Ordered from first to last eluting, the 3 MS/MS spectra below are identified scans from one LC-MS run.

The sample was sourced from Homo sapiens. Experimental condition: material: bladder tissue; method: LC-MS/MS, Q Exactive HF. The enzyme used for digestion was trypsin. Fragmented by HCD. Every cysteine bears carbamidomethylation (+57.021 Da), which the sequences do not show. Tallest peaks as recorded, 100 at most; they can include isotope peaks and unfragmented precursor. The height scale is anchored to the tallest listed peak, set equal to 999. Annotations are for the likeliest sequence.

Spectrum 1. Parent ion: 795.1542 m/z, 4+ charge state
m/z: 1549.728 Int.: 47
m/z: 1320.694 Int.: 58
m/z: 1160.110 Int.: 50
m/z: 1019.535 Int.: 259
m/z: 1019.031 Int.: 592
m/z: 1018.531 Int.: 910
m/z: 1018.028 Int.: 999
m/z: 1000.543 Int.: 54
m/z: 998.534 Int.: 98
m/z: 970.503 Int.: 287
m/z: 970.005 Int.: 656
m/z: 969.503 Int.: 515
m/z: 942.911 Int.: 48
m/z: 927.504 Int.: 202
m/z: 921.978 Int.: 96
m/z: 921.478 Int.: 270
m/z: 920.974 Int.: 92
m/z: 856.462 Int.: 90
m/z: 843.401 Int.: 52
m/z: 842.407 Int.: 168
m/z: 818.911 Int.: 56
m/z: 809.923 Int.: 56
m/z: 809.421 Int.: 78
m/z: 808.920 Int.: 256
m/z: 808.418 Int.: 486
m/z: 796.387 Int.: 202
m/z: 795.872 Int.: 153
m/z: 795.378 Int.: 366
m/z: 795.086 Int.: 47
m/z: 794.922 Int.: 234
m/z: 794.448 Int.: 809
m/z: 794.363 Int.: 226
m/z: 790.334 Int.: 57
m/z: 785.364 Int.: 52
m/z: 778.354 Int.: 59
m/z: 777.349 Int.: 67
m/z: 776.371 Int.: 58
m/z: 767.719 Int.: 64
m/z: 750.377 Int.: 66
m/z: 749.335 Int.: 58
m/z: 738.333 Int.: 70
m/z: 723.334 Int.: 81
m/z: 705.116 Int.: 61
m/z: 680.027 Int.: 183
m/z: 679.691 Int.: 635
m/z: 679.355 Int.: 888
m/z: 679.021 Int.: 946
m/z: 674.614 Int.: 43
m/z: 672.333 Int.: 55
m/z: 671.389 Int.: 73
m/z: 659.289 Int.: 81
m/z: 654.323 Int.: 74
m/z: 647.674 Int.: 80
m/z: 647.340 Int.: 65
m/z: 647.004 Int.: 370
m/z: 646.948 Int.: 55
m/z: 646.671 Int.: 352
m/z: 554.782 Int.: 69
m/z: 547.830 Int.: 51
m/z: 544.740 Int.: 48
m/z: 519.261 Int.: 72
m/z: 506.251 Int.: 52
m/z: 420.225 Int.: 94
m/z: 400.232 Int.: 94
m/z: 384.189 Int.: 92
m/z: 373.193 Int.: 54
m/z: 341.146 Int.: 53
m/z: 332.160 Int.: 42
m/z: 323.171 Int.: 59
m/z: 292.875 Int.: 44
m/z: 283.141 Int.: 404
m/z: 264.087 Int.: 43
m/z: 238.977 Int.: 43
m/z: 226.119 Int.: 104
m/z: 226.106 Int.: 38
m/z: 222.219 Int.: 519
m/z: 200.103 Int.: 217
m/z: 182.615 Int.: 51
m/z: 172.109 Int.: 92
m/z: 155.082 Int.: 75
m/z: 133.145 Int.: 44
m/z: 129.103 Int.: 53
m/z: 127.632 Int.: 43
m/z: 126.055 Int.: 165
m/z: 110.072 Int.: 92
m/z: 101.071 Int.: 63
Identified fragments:
* 400.232 = y(3) +PQR
* 671.389 = y(6) +SAL
* 856.462 = y(8) +GQ
* 927.504 = y(9) +A
* 998.534 = y(10) +A
* 808.418 = y(16)^2
* 920.974 = y(18)^2 +PQ
* 969.503 = y(19)^2 +P
* 646.671 = y(19)^3
* 1018.028 = y(20)^2 +P
* 679.021 = y(20)^3
* 200.103 = b(2) +AQ
* 672.333 = b(7)
* 420.225 = y(8)-NH3^2
* 283.141 = b(3)-H2O
* 384.189 = b(4)-H2O
* 654.323 = b(7)-H2O
* 842.407 = b(9)-H2O
* 172.109 = a(2)
* 155.082 = internal PG
* 226.119 = internal QP
* 323.171 = internal QPP
* 101.071 = immonium Q
* 110.072 = immonium H
* 647.004 = y(19)^3 13C
* 647.340 = y(19)^3 13C2
* 647.674 = y(19)^3 13C3
* 679.355 = y(20)^3 13C
* 679.691 = y(20)^3 13C2
* 680.027 = y(20)^3 13C3
* 808.920 = y(16)^2 13C
* 809.421 = y(16)^2 13C2
* 809.923 = y(16)^2 13C3
* 921.478 = y(18)^2 13C
* 921.978 = y(18)^2 13C2
* 970.005 = y(19)^2 13C
* 970.503 = y(19)^2 13C2
* 1018.531 = y(20)^2 13C
* 1019.031 = y(20)^2 13C2
* 1019.535 = y(20)^2 13C3
Potential peptides:
#1 AQTTAQASTPGQPPPQPQAPSHAAGQSALPQR selected as M+1 [high]
Modifications: none
Intensity explained: 70%
Organism: Homo sapiens
Observed mass: 3176.588 Da (M+1 peak)

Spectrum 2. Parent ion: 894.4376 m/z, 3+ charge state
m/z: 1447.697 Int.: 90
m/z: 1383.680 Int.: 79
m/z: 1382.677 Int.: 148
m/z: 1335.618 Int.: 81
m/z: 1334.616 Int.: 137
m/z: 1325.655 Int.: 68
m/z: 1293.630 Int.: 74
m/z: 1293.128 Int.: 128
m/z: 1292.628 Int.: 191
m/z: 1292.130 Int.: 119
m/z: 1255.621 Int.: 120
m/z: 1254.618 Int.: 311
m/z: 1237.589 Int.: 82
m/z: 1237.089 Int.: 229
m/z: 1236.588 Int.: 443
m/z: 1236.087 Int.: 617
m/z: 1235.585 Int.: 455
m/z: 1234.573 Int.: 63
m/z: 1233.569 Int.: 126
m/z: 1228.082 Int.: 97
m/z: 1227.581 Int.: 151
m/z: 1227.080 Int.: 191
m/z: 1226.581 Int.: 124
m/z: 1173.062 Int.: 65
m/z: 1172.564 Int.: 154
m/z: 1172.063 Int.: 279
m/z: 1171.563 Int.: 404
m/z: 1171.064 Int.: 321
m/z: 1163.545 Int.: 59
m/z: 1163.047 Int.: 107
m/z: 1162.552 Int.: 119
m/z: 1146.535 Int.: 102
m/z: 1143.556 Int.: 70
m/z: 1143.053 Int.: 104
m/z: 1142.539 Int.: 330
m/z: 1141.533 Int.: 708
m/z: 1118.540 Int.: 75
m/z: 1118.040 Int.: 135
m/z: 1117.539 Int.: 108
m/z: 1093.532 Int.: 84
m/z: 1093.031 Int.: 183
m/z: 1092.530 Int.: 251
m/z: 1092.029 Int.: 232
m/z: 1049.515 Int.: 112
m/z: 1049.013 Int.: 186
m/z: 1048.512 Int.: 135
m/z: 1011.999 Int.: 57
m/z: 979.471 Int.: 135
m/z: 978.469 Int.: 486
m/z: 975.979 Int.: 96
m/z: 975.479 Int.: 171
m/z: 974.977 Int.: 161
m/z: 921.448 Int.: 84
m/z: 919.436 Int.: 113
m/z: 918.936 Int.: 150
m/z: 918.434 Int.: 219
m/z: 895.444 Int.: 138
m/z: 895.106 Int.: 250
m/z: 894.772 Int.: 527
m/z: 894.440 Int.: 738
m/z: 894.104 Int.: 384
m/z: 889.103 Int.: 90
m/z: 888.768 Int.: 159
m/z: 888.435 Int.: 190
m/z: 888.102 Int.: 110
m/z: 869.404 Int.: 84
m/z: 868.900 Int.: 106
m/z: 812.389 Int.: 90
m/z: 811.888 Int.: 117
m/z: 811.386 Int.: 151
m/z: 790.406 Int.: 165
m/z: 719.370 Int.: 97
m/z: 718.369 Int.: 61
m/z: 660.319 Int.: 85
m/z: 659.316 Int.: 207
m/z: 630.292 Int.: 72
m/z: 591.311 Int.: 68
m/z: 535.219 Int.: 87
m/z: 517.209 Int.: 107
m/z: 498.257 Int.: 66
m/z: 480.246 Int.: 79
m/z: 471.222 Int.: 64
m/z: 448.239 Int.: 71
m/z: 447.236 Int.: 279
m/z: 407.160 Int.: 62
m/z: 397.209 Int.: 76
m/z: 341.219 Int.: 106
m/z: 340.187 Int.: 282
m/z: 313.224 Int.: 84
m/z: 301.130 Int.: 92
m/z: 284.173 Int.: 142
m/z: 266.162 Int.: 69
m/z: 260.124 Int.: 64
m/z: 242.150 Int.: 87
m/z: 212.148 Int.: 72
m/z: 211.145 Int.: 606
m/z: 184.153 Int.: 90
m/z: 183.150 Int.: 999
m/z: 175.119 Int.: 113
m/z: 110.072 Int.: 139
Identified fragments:
* 284.173 = y(2) +HK
* 447.236 = y(3) +Y
* 659.316 = y(5) +PD
* 811.386 = y(13)^2
* 868.900 = y(14)^2 +D
* 918.434 = y(15)^2 +V
* 974.977 = y(16)^2 +I
* 1048.512 = y(17)^2 +F
* 1092.029 = y(18)^2 +S
* 1171.064 = y(20)^2 +GT
* 1235.585 = y(21)^2 +E
* 1292.130 = y(22)^2 +L
* 211.145 = b(2) +PL
* 340.187 = b(3) +E
* 397.209 = b(4) +G
* 498.257 = b(5) +T
* 1117.539 = b(20)^2
* 266.162 = y(2)-H2O
* 1162.552 = y(20)-NH3^2
* 1226.581 = y(21)-H2O^2
* 480.246 = b(5)-H2O
* 183.150 = a(2)
* 888.102 = precursor-H2O^3
* 894.104 = precursor^3
* 301.130 = internal YH
* 110.072 = immonium H
* 184.153 = a(2) 13C
* 212.148 = b(2) 13C
* 448.239 = y(3) 13C
* 660.319 = y(5) 13C
* 811.888 = y(13)^2 13C
* 812.389 = y(13)^2 13C2
* 869.404 = y(14)^2 13C
* 888.435 = precursor-H2O^3 13C
* 888.768 = precursor-H2O^3 13C2
* 889.103 = precursor-H2O^3 13C3
* 894.440 = precursor^3 13C
* 894.772 = precursor^3 13C2
* 895.106 = precursor^3 13C3
* 918.936 = y(15)^2 13C
* 919.436 = y(15)^2 13C2
* 975.479 = y(16)^2 13C
* 975.979 = y(16)^2 13C2
* 1049.013 = y(17)^2 13C
* 1049.515 = y(17)^2 13C2
* 1092.530 = y(18)^2 13C
* 1093.031 = y(18)^2 13C2
* 1093.532 = y(18)^2 13C3
* 1118.040 = b(20)^2 13C
* 1118.540 = b(20)^2 13C2
* 1163.047 = y(20)-NH3^2 13C
* 1163.545 = y(20)-NH3^2 13C2
* 1171.563 = y(20)^2 13C
* 1172.063 = y(20)^2 13C2
* 1172.564 = y(20)^2 13C3
* 1227.080 = y(21)-H2O^2 13C
* 1227.581 = y(21)-H2O^2 13C2
* 1228.082 = y(21)-H2O^2 13C3
* 1236.087 = y(21)^2 13C
* 1236.588 = y(21)^2 13C2
* 1237.089 = y(21)^2 13C3
* 1292.628 = y(22)^2 13C
* 1293.128 = y(22)^2 13C2
* 1293.630 = y(22)^2 13C3
Potential peptides:
#1 PLEGTSFIVDQANRPHCVPDYHK selected as M+1 [high]
Modifications: only the fixed ones
Intensity explained: 73%
Organism: Homo sapiens
Observed mass: 2680.291 Da (M+1 peak)
Probably co-isolated: TTGM(ox)GAIYGMAQTTVDR (2+), giving y(1) 175.119, b(3) 260.124, b(4) 407.160, b(6) 535.219, y(5) 591.311, y(6) 719.370, y(7) 790.406, y(8) 921.448, y(9) 978.469, y(10) 1141.533, y(11) 1254.618, y(12) 1325.655, y(13) 1382.677

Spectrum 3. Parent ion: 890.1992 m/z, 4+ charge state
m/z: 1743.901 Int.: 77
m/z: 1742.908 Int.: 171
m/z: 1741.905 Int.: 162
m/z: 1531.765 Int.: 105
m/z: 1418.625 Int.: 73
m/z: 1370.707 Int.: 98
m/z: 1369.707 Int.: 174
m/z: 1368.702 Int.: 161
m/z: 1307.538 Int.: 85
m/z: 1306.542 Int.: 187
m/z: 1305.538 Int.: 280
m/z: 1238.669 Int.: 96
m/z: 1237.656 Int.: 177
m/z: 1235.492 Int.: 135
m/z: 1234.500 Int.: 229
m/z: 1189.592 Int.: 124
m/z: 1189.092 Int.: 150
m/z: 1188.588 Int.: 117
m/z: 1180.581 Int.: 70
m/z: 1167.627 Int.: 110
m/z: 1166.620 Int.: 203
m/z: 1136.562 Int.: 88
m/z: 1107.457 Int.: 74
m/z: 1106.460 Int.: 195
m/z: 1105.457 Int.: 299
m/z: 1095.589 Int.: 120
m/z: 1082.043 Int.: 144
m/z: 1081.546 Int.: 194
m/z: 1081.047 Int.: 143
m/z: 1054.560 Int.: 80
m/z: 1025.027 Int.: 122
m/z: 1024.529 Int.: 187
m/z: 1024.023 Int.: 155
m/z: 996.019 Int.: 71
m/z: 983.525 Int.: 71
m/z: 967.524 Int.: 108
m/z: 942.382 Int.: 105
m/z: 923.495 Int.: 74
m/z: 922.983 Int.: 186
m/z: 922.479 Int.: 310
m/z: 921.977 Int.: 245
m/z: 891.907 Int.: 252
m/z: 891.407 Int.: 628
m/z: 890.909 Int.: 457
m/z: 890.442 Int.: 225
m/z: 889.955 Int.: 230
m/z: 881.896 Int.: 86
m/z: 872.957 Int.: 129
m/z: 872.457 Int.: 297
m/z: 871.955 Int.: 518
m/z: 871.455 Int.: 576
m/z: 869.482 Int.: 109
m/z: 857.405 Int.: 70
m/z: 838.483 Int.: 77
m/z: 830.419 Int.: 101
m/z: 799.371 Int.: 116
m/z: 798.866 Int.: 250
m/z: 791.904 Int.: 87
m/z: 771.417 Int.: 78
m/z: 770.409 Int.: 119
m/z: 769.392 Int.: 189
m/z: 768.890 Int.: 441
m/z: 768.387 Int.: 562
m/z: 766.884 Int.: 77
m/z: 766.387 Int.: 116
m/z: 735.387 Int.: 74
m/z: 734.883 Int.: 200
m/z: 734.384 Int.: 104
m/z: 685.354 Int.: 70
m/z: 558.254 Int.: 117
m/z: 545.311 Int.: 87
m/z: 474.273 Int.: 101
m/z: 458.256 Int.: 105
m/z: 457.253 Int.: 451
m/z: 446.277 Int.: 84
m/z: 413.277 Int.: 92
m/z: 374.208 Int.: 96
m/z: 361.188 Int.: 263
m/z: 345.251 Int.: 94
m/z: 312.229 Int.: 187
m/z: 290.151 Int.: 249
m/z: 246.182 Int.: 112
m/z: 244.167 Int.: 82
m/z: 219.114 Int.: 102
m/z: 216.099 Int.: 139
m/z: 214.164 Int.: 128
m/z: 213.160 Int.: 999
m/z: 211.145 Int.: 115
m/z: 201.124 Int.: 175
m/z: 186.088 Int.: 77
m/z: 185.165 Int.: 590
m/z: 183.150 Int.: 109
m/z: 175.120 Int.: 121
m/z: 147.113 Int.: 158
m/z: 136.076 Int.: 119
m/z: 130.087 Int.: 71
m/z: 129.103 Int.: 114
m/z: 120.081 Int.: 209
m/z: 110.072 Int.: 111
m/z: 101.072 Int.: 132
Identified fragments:
* 147.113 = y(1) +K
* 246.182 = y(2) +V
* 345.251 = y(3) +V
* 838.483 = y(7)
* 967.524 = y(8) +E
* 1095.589 = y(9) +Q
* 1166.620 = y(10) +A
* 1237.656 = y(11) +A
* 1368.702 = y(12) +M
* 1531.765 = y(13) +Y
* 766.387 = y(13)^2
* 1741.905 = y(15) +PL
* 871.455 = y(15)^2
* 921.977 = y(16)^2 +T
* 1024.023 = y(18)^2 +GF
* 1081.047 = y(19)^2 +N
* 1188.588 = y(21)^2 +SQ
* 213.160 = b(2) +VL
* 312.229 = b(3) +V
* 413.277 = b(4) +T
* 770.409 = b(8)
* 869.482 = b(9) +V
* 983.525 = b(10) +N
* 1054.560 = b(11) +A
* 129.103 = y(1)-H2O
* 130.087 = y(1)-NH3
* 1136.562 = y(20)-NH3^2
* 185.165 = a(2)
* 183.150 = internal PL-CO
* 186.088 = internal AN
* 201.124 = internal VT
* 211.145 = internal PL
* 216.099 = internal QS
* 374.208 = internal PLY
* 101.072 = immonium Q
* 110.072 = immonium H
* 120.081 = immonium F
* 136.076 = immonium Y
* 214.164 = b(2) 13C
* 766.884 = y(13)^2 13C
* 771.417 = b(8) 13C
* 871.955 = y(15)^2 13C
* 872.457 = y(15)^2 13C2
* 872.957 = y(15)^2 13C3
* 922.479 = y(16)^2 13C
* 922.983 = y(16)^2 13C2
* 1024.529 = y(18)^2 13C
* 1025.027 = y(18)^2 13C2
* 1081.546 = y(19)^2 13C
* 1082.043 = y(19)^2 13C2
* 1167.627 = y(10) 13C
* 1189.092 = y(21)^2 13C
* 1189.592 = y(21)^2 13C2
* 1238.669 = y(11) 13C
* 1369.707 = y(12) 13C
* 1370.707 = y(12) 13C2
* 1742.908 = y(15) 13C
* 1743.901 = y(15) 13C2
Potential peptides:
#1 VLVTN(deam)GANVNAQSQNGFTPLYMAAQENHLEVVK [high]
Modifications: deamidation on N5
Mass error: +1.6 ppm
Intensity explained: 56%
Organism: Homo sapiens
Observed mass: 3556.768 Da